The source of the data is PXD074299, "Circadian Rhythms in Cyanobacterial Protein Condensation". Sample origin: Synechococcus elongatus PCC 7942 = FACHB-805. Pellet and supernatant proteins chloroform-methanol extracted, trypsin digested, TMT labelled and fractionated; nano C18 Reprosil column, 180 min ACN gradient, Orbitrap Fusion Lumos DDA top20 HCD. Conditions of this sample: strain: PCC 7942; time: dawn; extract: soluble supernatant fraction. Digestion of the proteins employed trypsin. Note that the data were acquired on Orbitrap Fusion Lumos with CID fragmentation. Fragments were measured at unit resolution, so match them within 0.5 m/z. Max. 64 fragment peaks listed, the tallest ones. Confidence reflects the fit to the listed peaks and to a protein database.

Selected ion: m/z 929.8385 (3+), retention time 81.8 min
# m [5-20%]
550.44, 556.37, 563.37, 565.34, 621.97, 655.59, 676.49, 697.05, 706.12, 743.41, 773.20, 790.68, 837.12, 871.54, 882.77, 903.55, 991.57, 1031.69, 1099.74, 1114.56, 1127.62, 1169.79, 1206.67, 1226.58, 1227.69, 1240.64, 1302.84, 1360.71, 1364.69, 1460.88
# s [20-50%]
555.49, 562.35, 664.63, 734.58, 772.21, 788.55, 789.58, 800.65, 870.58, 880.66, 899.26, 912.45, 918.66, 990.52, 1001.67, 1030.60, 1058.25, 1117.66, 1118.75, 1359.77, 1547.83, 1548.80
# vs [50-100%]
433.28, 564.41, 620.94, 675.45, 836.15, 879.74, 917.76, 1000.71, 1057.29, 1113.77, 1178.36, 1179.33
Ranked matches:
* [TMT6plex]-VGVASEMSHISTGGGASLELLEGK[TMT6plex] [99%]
Mods: a TMT 6/10/11-plex tag on the N-terminus and a TMT 6/10/11-plex tag on K24
Molecular formula: C114[13C]8H205N29[15N]2O40S
Backbone bonds with an ion: 16 of 23
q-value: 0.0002
Peak assignments: y_2 at 433.28, y_3 at 562.35, y_3 iso1 at 563.37, b_9^2+ at 564.41, b_10^2+ at 620.94, b_11^2+ at 664.63, y_4 at 675.45, y_4 iso1 at 676.49, b_12-18^2+ at 706.12, b_13-18^2+ at 734.58, b_13^2+ at 743.41, b_14^2+ at 772.21, y_5 at 788.55, y_5 iso1 at 789.58, b_15^2+ at 800.65, b_16^2+ at 836.15, b_17-18^2+ at 870.58, b_17^2+ at 879.74, b_7 at 903.55, b_8 at 990.52, b_8 iso1 at 991.57, b_19^2+ at 1000.71, y_7 at 1030.60, y_7 iso1 at 1031.69, b_20^2+ at 1057.29, b_21^2+ at 1113.77, y_8 at 1117.66, y_8 iso1 at 1118.75, b_9 at 1127.62, b_22^2+ at 1178.36, b_23^2+ at 1206.67, b_10 at 1240.64, y_11 at 1302.84, y_12 at 1359.77, y_12 iso1 at 1360.71, y_13 at 1460.88, y_14 at 1547.83, y_14 iso1 at 1548.80